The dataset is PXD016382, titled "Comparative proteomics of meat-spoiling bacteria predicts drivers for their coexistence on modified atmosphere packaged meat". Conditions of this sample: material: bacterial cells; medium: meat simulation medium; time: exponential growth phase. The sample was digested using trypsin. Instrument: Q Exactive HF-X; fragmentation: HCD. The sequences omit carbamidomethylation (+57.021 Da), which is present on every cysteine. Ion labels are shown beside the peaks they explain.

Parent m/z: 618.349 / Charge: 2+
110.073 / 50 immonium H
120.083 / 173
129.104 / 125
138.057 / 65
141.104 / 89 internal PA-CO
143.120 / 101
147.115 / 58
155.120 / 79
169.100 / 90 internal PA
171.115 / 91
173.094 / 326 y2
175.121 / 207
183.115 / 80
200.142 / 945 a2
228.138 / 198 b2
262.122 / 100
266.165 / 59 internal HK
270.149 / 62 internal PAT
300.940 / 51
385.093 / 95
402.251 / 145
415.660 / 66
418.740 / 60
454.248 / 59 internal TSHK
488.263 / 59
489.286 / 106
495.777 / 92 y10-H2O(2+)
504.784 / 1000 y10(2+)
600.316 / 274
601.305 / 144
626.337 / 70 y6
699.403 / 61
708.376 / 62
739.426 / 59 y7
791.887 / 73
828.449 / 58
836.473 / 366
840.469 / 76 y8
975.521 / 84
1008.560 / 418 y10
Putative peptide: NIPATITSHKPG - 65% or something else - 35%
Neutral mass: 1234.683 Da